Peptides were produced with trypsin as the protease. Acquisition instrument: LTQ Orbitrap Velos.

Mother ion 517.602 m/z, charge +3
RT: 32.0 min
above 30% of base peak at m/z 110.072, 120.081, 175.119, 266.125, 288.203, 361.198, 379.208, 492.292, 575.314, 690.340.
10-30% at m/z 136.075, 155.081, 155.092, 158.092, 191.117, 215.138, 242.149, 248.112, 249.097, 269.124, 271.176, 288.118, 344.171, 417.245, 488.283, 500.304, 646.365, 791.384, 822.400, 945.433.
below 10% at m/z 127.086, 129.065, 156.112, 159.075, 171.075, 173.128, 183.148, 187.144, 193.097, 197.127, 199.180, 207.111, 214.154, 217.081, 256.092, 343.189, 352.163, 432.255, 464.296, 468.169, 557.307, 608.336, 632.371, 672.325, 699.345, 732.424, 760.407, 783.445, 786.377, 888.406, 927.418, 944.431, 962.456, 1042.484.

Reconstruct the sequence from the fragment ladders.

From precursor m/z 517.602 and charge 3+, the neutral mass comes to 1549.784 Da.

y ladder from the C-terminus, baseline water + proton = 19.018:
y1 175.119: +156.101 = R
y2 288.203: +113.084 = L/I
y3 417.245: +129.042 = E
y4 488.283: +71.038 = A
y5 575.314: +87.031 = S
y6 690.340: +115.026 = D
y7 791.384: +101.044 = T
y9 962.456: +171.072 = a gap that could be G + N
Last y ion to MH+: 588.34 = a gap, not read here

From a start of one proton (1.007), the b ions read from the N-terminal end:
b2 266.125: +265.118 = a gap that could be H + Q
b3 379.208: +113.083 = L/I
b4 492.292: +113.084 = L/I
b6 646.365: +154.073 = a gap that could be G + P
b7 760.407: +114.042 = N

Across the two ladders, b 492.292 to the complement of y 962.456: 97.05 = P
Across the two ladders, b 646.365 to the complement of y 962.456: 57.02 = G

What the steps support is (265.118 Da)LLPGNTDSAELR; they leave the rest open. I and L are not distinguished.

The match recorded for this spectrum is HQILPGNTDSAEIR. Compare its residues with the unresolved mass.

265.118: HQ, 265.117 by calculation
The peptide's calculated mass is 1549.785 Da.

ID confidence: 99%
Interpreted peaks:
imm. H 110.072
internal-PG-CO 127.086
internal-PG 155.081
y1-NH3 158.092
internal-SA 159.075
y1 175.119
internal-QI-CO 214.154
internal-TD 217.081
internal-QI 242.149
b2-H2O 248.112
b2-NH3 249.097
b2 266.125
internal-PGN 269.124
y2-NH3 271.176
internal-SAE 288.118
y2 288.203
b3-H2O 361.198
b3 379.208
y3 417.245
a4 464.296
y4 488.283
b4 492.292
y5-H2O 557.307
y5 575.314
b6 646.365
y6-H2O 672.325
y6 690.340
b7 760.407
y7 791.384
y8-NH3 888.406
y9-NH3 945.433
y9 962.456
y10-NH3 1042.484